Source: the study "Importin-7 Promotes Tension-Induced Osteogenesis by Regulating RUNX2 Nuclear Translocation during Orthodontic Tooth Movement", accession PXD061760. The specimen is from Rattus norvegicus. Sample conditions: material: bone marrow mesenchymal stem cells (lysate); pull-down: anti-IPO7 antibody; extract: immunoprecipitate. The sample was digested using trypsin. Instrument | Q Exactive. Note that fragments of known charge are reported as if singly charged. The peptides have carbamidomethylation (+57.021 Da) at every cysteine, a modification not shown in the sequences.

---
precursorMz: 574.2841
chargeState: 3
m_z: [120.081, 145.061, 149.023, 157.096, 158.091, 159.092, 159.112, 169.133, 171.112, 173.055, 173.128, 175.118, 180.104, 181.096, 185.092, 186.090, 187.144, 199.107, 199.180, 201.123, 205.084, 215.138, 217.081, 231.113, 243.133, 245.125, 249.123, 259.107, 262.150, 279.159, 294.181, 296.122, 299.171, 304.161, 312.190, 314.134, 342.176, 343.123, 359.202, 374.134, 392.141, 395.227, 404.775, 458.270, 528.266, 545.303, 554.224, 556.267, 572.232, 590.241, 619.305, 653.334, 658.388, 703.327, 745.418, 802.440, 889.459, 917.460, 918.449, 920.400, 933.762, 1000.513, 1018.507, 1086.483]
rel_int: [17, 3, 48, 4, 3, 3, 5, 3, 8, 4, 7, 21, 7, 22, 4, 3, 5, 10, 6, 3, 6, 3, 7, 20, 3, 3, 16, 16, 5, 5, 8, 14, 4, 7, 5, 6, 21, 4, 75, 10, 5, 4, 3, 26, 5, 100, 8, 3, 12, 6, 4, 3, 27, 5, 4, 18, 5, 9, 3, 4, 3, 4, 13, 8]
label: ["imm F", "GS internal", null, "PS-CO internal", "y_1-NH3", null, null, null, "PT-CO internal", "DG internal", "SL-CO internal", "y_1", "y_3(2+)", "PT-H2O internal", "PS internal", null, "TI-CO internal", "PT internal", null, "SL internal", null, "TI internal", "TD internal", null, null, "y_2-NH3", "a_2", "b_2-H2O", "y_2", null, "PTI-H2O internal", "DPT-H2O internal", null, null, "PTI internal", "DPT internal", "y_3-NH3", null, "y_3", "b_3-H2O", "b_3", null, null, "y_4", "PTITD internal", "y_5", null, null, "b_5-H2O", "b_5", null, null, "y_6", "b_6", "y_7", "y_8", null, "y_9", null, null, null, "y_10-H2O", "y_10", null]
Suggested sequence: EFDPTITDGSLSVPSR
Assignment confidence: firm
Mass error: -0.6 ppm
Explained intensity: 76%
Bond coverage: 12 of 15
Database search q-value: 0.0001
Source protein: Non-muscle caldesmon (Cald1, Q62736)
Protein positions: 114-129
Precursor neutral mass: 1719.830 Da
Residues the ladder does not order: E1-D3, P4-T5